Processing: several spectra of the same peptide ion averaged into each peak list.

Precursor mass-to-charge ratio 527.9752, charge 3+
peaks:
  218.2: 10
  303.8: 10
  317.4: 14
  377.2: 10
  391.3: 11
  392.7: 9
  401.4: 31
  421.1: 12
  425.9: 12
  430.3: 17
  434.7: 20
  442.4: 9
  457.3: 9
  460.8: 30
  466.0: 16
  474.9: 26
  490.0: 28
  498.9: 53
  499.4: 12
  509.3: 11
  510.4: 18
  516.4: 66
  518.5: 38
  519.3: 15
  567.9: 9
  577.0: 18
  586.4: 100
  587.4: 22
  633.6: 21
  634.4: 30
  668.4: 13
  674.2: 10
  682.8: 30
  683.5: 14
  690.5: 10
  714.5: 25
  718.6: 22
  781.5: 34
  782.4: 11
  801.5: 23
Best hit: AIHQALFSQGVLVAK
Certainty: very strong, 99%
Not ruled out: none
Modifications: none
Calculated mass: 1580.9039 Da
From protein: Small ribosomal subunit protein eS10A (rps1001, O14112)
Residues: 10-24
Organism: Schizosaccharomyces pombe
What each peak is:
586.4: y6
498.9: b9^2
518.5: b10-H2O^2
781.5: b7
401.4: y8^2
634.4: b6
474.9: y9^2
714.5: y7
801.5: y8
587.4: y6+i
718.6: b14^2
633.6: b12^2
434.7: b8^2
577.0: b11^2
430.3: y4
425.9: b8-H2O^2
782.4: b7+i
391.3: b7^2
218.2: y2
567.9: b11-H2O^2

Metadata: The sample was sourced from Schizosaccharomyces pombe. Precursors were fragmented using CID. Fragment m/z values are accurate only to about 0.5.